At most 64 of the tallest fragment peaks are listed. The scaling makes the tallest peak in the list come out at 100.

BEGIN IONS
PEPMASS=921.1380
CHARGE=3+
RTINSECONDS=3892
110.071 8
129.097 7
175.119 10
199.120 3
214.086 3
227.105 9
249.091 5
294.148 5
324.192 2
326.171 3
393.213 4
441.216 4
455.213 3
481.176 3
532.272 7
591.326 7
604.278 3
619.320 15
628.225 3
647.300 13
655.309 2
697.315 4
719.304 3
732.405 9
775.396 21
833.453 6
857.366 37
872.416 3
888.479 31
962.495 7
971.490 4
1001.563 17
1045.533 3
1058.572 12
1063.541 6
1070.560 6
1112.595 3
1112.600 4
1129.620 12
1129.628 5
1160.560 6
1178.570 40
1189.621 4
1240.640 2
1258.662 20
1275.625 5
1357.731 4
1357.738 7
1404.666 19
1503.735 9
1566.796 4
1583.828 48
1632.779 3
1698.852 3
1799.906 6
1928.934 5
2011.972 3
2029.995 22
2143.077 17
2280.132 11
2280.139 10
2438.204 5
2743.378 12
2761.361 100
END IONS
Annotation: 175.119: y1+, 532.272: y4+, 647.300: y5+, 775.396: y6+, 888.479: y7+, 1001.563: y8+, 1129.620: y9+, 1258.662: y10+, 1357.731: y11+, 1583.828: y13+, 1698.852: y14+, 1799.906: y15+, 1928.934: y16+, 2029.995: y17+, 2143.077: y18+, 2280.132: y19+, 2438.204: y21+, 324.192: b3+, 619.320: b6+, 732.405: b7+, 833.453: b8+, 962.495: b9+, 1063.541: b10+, 1178.570: b11+, 1275.625: b12+, 1404.666: b13+, 1503.735: b14+, 1632.779: b15+, 1112.595: y9-NH3+, 1566.796: y13-NH3+, 2011.972: y17-H2O+, 393.213: b4-H2O+, 1045.533: b10-H2O+, 1160.560: b11-H2O+, 872.416: b16-NH3++, 591.326: a6+, 227.105: PE internal, 326.171: PEV internal, 455.213: PEVE internal, 110.071: Imm-H
Potential peptides:
  (-17.03)-QLVSAHLTETDPEVEQIIKDEIDR - 0.99
Modified residues: cyclisation to pyroglutamate on the N-terminus | Theoretical neutral mass: 2760.3818 Da | Error: +3.8 ppm | Bonds covered: 18 of 23

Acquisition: Enzymatic digestion was performed using trypsin.